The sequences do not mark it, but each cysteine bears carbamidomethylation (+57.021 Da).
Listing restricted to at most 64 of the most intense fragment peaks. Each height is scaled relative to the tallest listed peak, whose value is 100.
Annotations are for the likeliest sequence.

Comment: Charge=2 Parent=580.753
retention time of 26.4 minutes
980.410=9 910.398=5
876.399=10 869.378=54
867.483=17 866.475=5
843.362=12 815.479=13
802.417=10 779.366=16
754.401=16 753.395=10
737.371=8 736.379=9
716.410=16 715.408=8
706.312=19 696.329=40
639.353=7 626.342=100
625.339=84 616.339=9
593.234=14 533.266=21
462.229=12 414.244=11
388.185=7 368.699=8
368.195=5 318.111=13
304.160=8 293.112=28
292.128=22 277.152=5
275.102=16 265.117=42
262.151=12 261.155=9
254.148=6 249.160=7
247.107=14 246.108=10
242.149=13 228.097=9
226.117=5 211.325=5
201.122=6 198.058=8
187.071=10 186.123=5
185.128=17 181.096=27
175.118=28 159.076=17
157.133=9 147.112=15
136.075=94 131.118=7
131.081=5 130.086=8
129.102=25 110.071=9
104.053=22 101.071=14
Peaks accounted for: y1 175.12 | y2 304.16 | y4 593.23 | y5 706.31 | y6 869.38 | b2 292.13 | y7-NH3 980.41 | b2-NH3 275.10 | Q immonium 101.07 | Y immonium 136.08
Interpretation: YQYICEER, high, 90%
Mods: only the fixed ones; Formula: C50H73N13O17S; Calculated monoisotopic mass: 1159.4968 Da; Bonds covered: 5 of 7; From protein: Uncharacterized protein LOC116307407 (LOC116307407, A0A6P8J6K3); Position in protein: 78-85; Observed mass: 1159.491 Da; Stretches of unproven order: Y1-Q2, C5-E6

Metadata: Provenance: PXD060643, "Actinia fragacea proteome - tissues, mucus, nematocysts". The analysed material came from Actinia fragacea. Recorded for this sample: material: nematocysts; extract: SDT buffer protein extract, trypsin digest. Proteins were cut into peptides with trypsin. The instrument was Q Exactive HF.